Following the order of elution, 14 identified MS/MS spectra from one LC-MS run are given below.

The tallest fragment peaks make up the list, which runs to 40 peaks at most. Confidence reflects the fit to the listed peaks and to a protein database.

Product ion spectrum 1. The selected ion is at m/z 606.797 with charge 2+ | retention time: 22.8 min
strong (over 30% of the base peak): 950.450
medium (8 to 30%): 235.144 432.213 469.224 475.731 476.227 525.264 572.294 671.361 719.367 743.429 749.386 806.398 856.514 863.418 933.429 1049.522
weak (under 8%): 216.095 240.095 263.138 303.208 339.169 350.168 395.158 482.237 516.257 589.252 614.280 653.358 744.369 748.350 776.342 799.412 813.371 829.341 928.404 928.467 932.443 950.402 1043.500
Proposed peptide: YVSGSIHMYR [0.99]
Ions assigned: 950.450: y8; 863.418: y7; 235.144: a2; 475.731: y8²⁺; 469.224: y3; 719.367: y5; 1049.522: y9; 933.429: y8-NH3; 806.398: y6; 525.264: y9²⁺; 432.213: y7²⁺; 263.138: b2; 932.443: y8-H2O; 516.257: y9-H2O²⁺; 744.369: b7; 589.252: y4-NH3; 350.168: b3

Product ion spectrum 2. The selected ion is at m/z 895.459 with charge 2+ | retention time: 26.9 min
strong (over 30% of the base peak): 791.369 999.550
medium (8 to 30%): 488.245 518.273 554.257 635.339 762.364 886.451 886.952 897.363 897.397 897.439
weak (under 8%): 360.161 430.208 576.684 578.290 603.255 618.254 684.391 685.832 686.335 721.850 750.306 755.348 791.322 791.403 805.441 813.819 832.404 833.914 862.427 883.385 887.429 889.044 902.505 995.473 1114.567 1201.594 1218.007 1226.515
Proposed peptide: KFGNAASDPPGINTATTK [0.90]
Ions assigned: 791.369: b8; 999.550: y10; 886.952: parent-NH3²⁺; 886.451: parent-H2O²⁺; 518.273: b5; 635.339: y6; 1114.567: y11; 805.441: y8; 578.290: b12²⁺; 430.208: b4-NH3; 1201.594: y12; 685.832: b14²⁺; 902.505: y9

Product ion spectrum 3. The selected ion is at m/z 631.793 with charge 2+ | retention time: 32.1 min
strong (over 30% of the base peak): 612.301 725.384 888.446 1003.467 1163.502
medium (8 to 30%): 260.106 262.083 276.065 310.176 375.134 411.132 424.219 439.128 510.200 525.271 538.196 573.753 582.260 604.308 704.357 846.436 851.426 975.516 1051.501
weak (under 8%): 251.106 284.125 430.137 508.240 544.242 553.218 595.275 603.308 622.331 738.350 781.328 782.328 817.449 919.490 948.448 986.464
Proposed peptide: VC[Carbamidomethyl]DYISTNYK [0.99]
Ions assigned: 1003.467: y8; 612.301: y5; 725.384: y6; 888.446: y7; 1163.502: y9; 439.128: int(C[Carbamidomethyl]DY); 424.219: y3; 375.134: b3; 582.260: y9²⁺; 525.271: y4; 276.065: int(C[Carbamidomethyl]D); 510.200: a4; 260.106: b2; 538.196: b4; 310.176: y2; 508.240: y4-NH3; 595.275: y5-NH3

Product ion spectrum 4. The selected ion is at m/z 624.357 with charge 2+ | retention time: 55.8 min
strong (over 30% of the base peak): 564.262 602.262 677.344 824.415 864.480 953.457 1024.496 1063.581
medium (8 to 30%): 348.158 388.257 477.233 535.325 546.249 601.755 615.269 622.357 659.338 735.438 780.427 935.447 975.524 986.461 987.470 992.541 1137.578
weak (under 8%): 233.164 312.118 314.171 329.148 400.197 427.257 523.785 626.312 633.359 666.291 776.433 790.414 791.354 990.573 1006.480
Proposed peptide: AIAQEISFLQK [0.99]
Ions assigned: 864.480: y7; 1063.581: y9; 622.357: y5; 735.438: y6; 992.541: y8; 477.233: int(EISF); 535.325: y4; 388.257: y3; 975.524: y8-NH3; 523.785: y9-NH3²⁺; 329.148: int(AQE)

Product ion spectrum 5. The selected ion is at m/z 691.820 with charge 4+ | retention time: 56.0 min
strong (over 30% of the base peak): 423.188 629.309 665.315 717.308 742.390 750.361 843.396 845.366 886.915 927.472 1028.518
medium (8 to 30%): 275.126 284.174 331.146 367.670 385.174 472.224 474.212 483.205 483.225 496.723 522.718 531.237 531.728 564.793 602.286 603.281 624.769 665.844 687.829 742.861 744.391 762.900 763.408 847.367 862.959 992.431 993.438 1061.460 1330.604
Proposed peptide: HHQQADQFAW[Oxidation]GIDGETGQLVDMHK [0.99]
Ions assigned: 845.366: b7; 750.361: y14²⁺; 717.308: b6; 629.309: y5; 742.390: y6; 423.188: b7²⁺; 1028.518: y9; 927.472: y8; 665.315: y12²⁺; 886.915: y16²⁺; 993.438: b8 13C; 531.237: b4; 992.431: b8; 284.174: y2; 385.174: b3-H2O; 496.723: b8²⁺; 275.126: b2; 483.205: int(VDMH); 624.769: b10-NH3²⁺; 602.286: b5

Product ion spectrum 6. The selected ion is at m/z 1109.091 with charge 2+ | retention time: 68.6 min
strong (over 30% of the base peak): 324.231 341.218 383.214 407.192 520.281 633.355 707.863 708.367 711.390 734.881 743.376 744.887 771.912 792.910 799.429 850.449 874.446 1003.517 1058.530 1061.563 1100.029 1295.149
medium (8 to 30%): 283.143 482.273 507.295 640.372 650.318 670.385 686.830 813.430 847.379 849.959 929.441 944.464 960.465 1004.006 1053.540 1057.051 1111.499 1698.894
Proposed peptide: LVQTTNIEKEEEAVIIEMK [0.90]
Ions assigned: 743.376: b13²⁺; 792.910: b14²⁺; 341.218: b3; 520.281: y4; 1061.563: y9; 633.355: y5; 707.863: b12²⁺; 771.912: y13-H2O²⁺; 407.192: y3

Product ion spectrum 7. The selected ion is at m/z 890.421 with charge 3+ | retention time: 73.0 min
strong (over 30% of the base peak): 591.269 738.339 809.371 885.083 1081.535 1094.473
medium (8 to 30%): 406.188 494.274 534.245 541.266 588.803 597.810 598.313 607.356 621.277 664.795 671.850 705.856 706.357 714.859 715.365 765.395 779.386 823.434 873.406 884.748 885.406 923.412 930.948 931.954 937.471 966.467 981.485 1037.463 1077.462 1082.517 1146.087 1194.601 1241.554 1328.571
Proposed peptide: AHSVVLTDNSGLFSFGNNAFGQC[Carbamidomethyl]AR [0.99]
Ions assigned: 738.339: y6; 591.269: y5; 1094.473: y10; 1081.535: b11; 885.083: parent-NH3³⁺ 13C; 809.371: y7; 406.188: y3; 715.365: b14²⁺ 13C; 664.795: y12²⁺; 541.266: b11²⁺; 1194.601: b12; 598.313: b12²⁺ 13C; 966.467: b19²⁺; 607.356: b6; 1328.571: y12; 714.859: b14²⁺; 494.274: b5; 621.277: y11²⁺; 534.245: y4; 706.357: b14-NH3²⁺; 779.386: b15-H2O²⁺; 705.856: b14-H2O²⁺; 884.748: parent-NH3³⁺; 823.434: b8; 597.810: b12²⁺; 1241.554: y11; 1037.463: y9; 930.948: b18²⁺; 588.803: b12-H2O²⁺; 937.471: b9; 1077.462: y10-NH3; 923.412: y8

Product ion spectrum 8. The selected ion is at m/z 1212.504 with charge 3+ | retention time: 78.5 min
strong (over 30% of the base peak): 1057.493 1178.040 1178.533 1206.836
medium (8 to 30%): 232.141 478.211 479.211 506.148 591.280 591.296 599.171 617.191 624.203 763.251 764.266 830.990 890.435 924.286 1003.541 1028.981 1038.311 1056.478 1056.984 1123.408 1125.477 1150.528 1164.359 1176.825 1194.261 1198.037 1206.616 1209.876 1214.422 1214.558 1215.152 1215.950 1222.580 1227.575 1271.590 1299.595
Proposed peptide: TC[Carbamidomethyl]EDEQC[Carbamidomethyl]DGSVGWGNHPAEDGETTLDALIMDGR [0.90]
Ions assigned: 1206.836: parent-NH3³⁺; 1178.533: y22²⁺ 13C; 1178.040: y22²⁺; 1057.493: y20²⁺ 13C2; 1227.575: y23²⁺; 478.211: y4; 1056.984: y20²⁺ 13C; 1299.595: y25²⁺; 763.251: b6; 1056.478: y20²⁺; 506.148: b4; 890.435: y8; 1003.541: y9; 1215.950: b22²⁺; 1164.359: b10-H2O; 617.191: b5-H2O; 232.141: y2; 1038.311: b8; 1125.477: y31³⁺; 591.296: y5

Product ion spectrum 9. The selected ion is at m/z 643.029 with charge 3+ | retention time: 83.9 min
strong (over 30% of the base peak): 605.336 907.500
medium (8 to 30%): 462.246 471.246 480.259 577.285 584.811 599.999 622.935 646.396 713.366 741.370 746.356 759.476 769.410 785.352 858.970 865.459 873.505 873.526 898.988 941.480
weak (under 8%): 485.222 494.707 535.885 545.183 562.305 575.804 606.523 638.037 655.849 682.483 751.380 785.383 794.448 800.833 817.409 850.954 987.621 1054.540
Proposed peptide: IPERPNFSINLWSIIK [0.90]
Ions assigned: 907.500: y15²⁺; 605.336: y15³⁺; 646.396: y5; 873.526: y7; 759.476: y6; 941.480: b8; 471.246: b8²⁺; 858.970: y14²⁺; 462.246: b8-H2O²⁺; 584.811: b10²⁺; 898.988: y15-NH3²⁺; 741.370: int(PERPNF); 480.259: int(PERP); 794.448: y13²⁺; 575.804: b10-H2O²⁺

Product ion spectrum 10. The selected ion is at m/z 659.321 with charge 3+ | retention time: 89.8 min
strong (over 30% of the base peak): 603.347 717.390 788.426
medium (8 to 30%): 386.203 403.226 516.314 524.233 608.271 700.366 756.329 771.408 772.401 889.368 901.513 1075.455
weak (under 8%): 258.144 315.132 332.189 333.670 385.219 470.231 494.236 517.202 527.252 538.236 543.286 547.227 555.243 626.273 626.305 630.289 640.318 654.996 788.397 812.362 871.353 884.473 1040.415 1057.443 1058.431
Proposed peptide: GTGLNEAMDWLANSLQQK [0.90]
Ions assigned: 788.426: y7; 717.390: y6; 603.347: y5; 771.408: y7-NH3; 1075.455: b10; 386.203: y3-NH3; 901.513: y8; 889.368: b9; 516.314: y4; 700.366: y6-NH3; 403.226: y3; 756.329: b8-H2O; 871.353: b9-H2O; 385.219: y3-H2O; 626.273: b7-NH3; 1058.431: b10-NH3; 258.144: y2-NH3; 315.132: int(NEA); 884.473: y8-NH3; 1057.443: b10-H2O; 555.243: b6-NH3; 640.318: y17³⁺

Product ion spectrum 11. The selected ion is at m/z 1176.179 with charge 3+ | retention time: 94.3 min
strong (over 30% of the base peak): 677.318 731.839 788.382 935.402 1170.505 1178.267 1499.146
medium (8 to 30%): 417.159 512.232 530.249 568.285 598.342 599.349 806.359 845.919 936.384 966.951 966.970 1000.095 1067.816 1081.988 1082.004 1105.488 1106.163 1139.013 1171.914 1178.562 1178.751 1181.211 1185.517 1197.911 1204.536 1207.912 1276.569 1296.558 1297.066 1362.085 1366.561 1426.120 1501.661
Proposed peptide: DVDSLFEEWEDNDDDILPEDERHDYFIR [0.90]
Ions assigned: 1170.505: parent-NH3³⁺; 935.402: b8; 1499.146: y23²⁺; 677.318: b6; 1297.066: y20²⁺ 13C; 806.359: b7; 417.159: b4; 1139.013: y18²⁺; 530.249: b5; 966.951: y15²⁺; 1296.558: y20²⁺; 512.232: b5-H2O; 598.342: y4; 568.285: y8²⁺

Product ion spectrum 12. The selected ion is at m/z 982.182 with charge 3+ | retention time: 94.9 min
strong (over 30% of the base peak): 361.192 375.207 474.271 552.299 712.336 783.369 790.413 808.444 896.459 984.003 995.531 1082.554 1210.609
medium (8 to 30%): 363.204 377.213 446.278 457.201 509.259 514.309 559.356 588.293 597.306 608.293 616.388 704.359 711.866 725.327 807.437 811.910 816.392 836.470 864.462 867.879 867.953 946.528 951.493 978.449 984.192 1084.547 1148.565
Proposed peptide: IFNVLGYGSTLQEAQIQSVLAC[Carbamidomethyl]EYIK [0.90]
Ions assigned: 896.459: y7; 712.336: y5; 474.271: b4; 783.369: y6; 1082.554: y9; 1210.609: y10; 375.207: b3; 552.299: y4; 995.531: y8; 790.413: b7-NH3; 807.437: b7; 597.306: y10-NH3²⁺; 446.278: a4; 836.470: a8; 864.462: b8; 457.201: int(QEAQ); 951.493: b9

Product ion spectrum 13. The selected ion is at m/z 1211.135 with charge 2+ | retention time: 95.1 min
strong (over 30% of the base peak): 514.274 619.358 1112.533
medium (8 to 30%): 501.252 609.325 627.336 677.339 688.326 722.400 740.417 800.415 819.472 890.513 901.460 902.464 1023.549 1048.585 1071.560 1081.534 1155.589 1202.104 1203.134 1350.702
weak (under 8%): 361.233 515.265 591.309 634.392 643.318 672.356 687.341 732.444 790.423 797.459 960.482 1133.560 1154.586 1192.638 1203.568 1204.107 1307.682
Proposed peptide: GMLQAWLTGIGTGSSAASLPVTFR [0.90]
Ions assigned: 619.358: y5; 1071.560: b10; 902.464: b8 13C; 901.460: b8; 800.415: b7; 501.252: b5; 1350.702: y14; 890.513: y8; 1048.585: y10; 819.472: y7; 1192.638: y12; 687.341: b6; 732.444: y6

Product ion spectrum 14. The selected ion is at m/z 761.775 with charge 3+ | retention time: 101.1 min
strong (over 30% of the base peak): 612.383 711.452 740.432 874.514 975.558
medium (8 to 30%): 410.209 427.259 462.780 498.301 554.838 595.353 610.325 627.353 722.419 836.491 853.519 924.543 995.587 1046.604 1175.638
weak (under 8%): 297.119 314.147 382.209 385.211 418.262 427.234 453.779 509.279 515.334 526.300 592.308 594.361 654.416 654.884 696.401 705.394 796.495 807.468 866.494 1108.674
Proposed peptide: QANLVTLLAALEATYVPLQVR [0.99]
Ions assigned: 612.383: y5; 711.452: y6; 874.514: y7; 740.432: b7; 975.558: y8; 1046.604: y9; 722.419: b7-H2O; 995.587: b10; 410.209: b4-NH3; 1175.638: y10; 853.519: b8; 498.301: y4-NH3; 836.491: b8-NH3; 924.543: b9; 595.353: y5-NH3; 627.353: b6; 610.325: b6-NH3; 515.334: y4; 297.119: b3-NH3; 509.279: b5-NH3; 385.211: int(AALE); 427.234: b4; 526.300: b5; 1108.674: b11; 314.147: b3

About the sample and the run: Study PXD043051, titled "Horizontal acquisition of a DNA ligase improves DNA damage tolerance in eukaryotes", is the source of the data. The sample under study is from Adineta vaga. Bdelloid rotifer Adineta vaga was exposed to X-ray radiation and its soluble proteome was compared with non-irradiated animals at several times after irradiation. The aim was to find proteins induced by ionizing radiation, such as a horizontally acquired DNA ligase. Sample conditions: material: whole animal soluble protein extract. The digesting enzyme was trypsin. The experiment used timsTOF Pro as its mass spectrometer.